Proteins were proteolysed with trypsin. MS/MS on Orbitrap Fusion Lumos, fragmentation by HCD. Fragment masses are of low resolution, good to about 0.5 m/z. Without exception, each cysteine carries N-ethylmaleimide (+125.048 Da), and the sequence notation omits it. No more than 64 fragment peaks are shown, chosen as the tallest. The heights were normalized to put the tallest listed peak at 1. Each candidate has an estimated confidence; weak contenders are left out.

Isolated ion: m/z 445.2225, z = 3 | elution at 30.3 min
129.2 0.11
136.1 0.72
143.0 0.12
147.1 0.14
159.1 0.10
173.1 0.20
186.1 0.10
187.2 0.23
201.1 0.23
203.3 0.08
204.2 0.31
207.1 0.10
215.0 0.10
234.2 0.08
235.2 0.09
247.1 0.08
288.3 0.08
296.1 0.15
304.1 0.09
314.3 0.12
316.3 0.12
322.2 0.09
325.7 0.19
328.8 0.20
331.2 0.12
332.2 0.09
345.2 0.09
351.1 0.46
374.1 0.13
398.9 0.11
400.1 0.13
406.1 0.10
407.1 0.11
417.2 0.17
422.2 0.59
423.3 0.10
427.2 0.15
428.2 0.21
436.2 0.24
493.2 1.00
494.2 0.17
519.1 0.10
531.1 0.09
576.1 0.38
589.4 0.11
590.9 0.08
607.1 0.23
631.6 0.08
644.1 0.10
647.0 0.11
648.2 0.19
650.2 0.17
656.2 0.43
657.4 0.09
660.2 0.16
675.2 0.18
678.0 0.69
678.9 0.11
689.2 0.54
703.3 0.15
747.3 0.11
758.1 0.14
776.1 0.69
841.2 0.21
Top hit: SPHLDGAYAAFGK (0.99)
Modified residues: none
Calculated monoisotopic mass: 1332.6463 Da
Cleavages seen: 8 of 12
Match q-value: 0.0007
Order not fixed by the main ion series: S1-H3, L4-G6
Ions assigned:
mz,ion
136.1,imm(Y)
147.1,y1+
204.2,y2+
304.1,b6++ or b3-H2O+
322.2,b3+
328.8,y6++
351.1,y3+
417.2,b4-H2O+
422.2,y4+
423.3,y4+ M+1
493.2,y5+
494.2,y5+ M+1
607.1,b6+
656.2,y6+
678.0,b7+
678.9,b7+ M+1
841.2,b8+